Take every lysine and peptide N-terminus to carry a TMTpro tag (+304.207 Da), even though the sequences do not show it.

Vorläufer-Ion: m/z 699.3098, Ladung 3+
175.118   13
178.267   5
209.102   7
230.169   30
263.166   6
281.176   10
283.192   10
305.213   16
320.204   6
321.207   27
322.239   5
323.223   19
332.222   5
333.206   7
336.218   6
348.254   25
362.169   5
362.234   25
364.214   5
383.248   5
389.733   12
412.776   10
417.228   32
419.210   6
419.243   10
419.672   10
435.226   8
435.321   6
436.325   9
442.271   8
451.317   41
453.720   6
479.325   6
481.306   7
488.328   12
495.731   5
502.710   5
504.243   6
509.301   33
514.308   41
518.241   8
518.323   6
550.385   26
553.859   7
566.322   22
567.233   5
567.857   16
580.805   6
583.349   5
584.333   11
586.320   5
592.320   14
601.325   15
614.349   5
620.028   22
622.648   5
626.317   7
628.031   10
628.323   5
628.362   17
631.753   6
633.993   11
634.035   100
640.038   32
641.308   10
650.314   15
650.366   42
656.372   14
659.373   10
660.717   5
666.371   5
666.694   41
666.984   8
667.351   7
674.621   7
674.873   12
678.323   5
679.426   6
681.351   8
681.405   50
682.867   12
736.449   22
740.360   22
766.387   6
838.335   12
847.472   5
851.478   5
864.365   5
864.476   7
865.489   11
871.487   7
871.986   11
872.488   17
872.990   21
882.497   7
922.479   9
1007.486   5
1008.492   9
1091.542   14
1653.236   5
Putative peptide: HS(ph)DNPS(ph)EEGEVK (0.85); else anything else (0.15)
PTMs: phosphorylation on S2 and phosphorylation on S6 | Molecular formula: C69[13C]14H134N18[15N]4O36P2 | Monoisotopic mass: 2094.9157 Da | Error: -3.9 ppm | Intensity explained: 16% | Cleavages seen: 7 of 11
Peak labels:
305.213	cleaved tag
419.210	b_5-H3PO4++
419.672	b_4++
442.271	b_1+
451.317	y_1+
502.710	b_6-H3PO4++
550.385	y_2+
567.233	b_7-H3PO4++
580.805	y_8-H3PO4++
626.317	b_3-H3PO4+
631.753	b_8-H3PO4++
679.426	y_3+
736.449	y_4+
740.360	b_4-H3PO4+
838.335	b_4+
847.472	y_5-H2O+
865.489	y_5+

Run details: Phosphoproteomics runs (pSer/pThr/pTyr) of TMT-labelled multiplexed samples, acquired in several TMT batches, each fractionated before LC-MS. Sample details: fraction: 5. Digestion was done with trypsin. The peptide ions were fragmented by HCD.